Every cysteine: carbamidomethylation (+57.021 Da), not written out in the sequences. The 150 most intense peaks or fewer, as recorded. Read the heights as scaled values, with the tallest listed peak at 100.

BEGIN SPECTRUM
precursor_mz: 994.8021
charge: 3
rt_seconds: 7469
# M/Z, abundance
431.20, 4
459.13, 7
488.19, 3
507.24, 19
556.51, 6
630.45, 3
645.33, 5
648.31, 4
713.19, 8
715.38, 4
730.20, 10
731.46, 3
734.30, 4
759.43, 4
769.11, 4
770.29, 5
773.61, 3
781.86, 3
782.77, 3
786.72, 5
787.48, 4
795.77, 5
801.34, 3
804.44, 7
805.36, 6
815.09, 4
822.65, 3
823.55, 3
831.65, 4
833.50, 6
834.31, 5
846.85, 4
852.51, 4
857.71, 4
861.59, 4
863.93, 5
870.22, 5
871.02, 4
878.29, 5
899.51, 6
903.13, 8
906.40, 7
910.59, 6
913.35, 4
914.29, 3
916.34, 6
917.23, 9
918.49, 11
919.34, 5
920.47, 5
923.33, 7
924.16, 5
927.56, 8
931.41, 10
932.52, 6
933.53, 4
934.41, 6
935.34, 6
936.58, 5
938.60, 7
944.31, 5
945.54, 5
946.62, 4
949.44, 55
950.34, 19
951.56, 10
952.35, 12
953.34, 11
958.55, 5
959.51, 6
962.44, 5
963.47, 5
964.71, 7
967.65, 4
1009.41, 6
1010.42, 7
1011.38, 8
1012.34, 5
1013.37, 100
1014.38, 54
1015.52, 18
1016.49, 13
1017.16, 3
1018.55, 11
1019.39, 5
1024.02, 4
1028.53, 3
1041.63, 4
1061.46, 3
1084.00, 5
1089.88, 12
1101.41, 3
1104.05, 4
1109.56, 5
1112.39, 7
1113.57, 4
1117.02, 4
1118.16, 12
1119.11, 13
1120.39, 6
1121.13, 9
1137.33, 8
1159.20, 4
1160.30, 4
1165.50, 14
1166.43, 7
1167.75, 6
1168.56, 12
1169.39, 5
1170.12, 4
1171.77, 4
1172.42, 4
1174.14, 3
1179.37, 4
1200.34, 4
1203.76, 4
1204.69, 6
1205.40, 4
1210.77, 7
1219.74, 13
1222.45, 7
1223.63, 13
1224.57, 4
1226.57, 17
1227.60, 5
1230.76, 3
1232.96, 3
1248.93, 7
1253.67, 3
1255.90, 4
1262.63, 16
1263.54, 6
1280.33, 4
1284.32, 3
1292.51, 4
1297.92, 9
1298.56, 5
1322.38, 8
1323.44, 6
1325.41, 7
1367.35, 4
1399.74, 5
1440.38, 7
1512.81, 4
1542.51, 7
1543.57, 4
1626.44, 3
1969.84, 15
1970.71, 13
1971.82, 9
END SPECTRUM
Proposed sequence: ASNWSTTGFGQGQGYTINVPWNQVGM(+15.99)R(+10.01)
Conf.: very strong
Share of listed intensity explained: 33%
Bond coverage: 14 of 26
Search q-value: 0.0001
Source protein: Protein deacetylase HDAC6 (HDAC6, Q9UBN7)
Position in protein: 289-315
Taxon: Homo sapiens
Observed mass: 2981.384 Da
Stretches of unproven order: A1-W4, S5-T6, T7-G8, G12-Q13, G14-Y15, T16-I17, N18-V19, N22-Q23, G25-R27
Labelled peaks:
459.13: b4
488.19: y4
507.24: y8++
730.20: y6
916.34: y7
935.34: b9-NH3
952.35: b9
1009.41: b10
1013.37: y8
1014.38: y8 isotope
1089.88: y19++
1118.16: y20++ or b21-H2O++
1120.39: b11-NH3
1137.33: b11
1168.56: y21++
1226.57: y10
1227.60: y10 isotope
1262.63: y23++
1297.92: b24++
1322.38: b13
1323.44: b13 isotope
1542.51: b15
1543.57: b15 isotope
1969.84: b19
1970.71: b19 isotope

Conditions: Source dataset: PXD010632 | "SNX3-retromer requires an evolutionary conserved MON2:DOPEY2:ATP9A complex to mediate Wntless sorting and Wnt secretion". Organism: Homo sapiens. The sample: strain: RPE-1; material: cell lysate; extract: GFP nanotrap immunoprecipitation; silac channels: GFP (light), GFP-SNX3 (medium), GFP-SNX12 (heavy). Digestion was done with trypsin. The spectra come from LTQ Orbitrap Velos, and fragmentation was by CID. The fragment scans are low resolution (about ±0.5 m/z).